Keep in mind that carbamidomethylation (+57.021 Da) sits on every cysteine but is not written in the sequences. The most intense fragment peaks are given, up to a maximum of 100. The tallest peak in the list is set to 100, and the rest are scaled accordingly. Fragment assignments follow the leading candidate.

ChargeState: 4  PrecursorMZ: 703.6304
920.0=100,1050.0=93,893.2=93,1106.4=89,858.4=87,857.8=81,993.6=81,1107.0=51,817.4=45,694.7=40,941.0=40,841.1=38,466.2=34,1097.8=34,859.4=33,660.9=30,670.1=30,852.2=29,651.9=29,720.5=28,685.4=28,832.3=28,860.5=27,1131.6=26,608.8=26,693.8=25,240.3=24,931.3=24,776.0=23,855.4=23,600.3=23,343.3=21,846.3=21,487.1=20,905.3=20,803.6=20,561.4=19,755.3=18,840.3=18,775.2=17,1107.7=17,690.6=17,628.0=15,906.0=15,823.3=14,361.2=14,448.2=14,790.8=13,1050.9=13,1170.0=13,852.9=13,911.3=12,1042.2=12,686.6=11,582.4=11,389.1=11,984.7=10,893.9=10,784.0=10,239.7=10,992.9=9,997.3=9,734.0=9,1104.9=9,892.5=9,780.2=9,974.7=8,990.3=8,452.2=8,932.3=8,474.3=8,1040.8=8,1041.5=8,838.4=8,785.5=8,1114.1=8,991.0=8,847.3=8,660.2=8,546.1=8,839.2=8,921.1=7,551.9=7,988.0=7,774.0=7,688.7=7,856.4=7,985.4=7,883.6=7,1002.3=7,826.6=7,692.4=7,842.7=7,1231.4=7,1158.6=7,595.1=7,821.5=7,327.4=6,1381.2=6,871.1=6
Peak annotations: 466.2 -> y_4, 600.3 -> y_5, 826.6 -> y_7, 551.9 -> y_9^2, 1231.4 -> y_10, 651.9 -> y_11^2, 720.5 -> y_12^2, 841.1 -> y_14^2, 905.3 -> y_15^2, 941.0 -> y_16^2, 660.9 -> y_17^3, 1170.0 -> y_20^2, 823.3 -> y_21^3, 893.2 -> y_23^3, 832.3 -> b_7, 931.3 -> b_8, 1002.3 -> b_9, 1131.6 -> b_10, 755.3 -> b_13^2, 790.8 -> b_14^2, 855.4 -> b_15^2, 920.0 -> b_16^2, 993.6 -> b_17^2, 1050.0 -> b_18^2, 1106.4 -> b_19^2, 858.4 -> b_22^3, 448.2 -> y_4-H2O, 985.4 -> b_9-NH3, 932.3 -> b_8+i
Peptide: K[+6.0201]PLQEDDVAEIQHAEEFLIK[+6.0201]PESK[+6.0201]
Assignment confidence: 99%
Calculated mass: 2810.4836 Da
Mass error: +3.2 ppm
Share of listed intensity explained: 48%
Bonds covered: 17 of 23
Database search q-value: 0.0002
Source protein: H/ACA ribonucleoprotein complex subunit DKC1 (Dkc1, Q9ESX5)
Species: Mus musculus
Observed mass: 2810.492 Da
Order not fixed by the main ion series: P2-L3, E5-D7, I11-Q12, P21-E22, S23-K24

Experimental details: Material from Mus musculus was analysed. TtT/GF cells SILAC-labelled (light Arg/Lys vs 13C6 Arg/Lys); vehicle (light) mixed with TGFβ or SB431542 (heavy) samples; proteins fractionated into about 24 fractions; LC-MS/MS on LTQ Orbitrap. Experimental condition: strain: TtT/GF; material: cultured cells; silac mix: vehicle (light) and SB431542 TGFβ receptor I inhibitor (heavy); fraction: fraction 4. Protease used: trypsin. Data were collected on LTQ Orbitrap. MS2 resolution: low (0.5 m/z tolerance).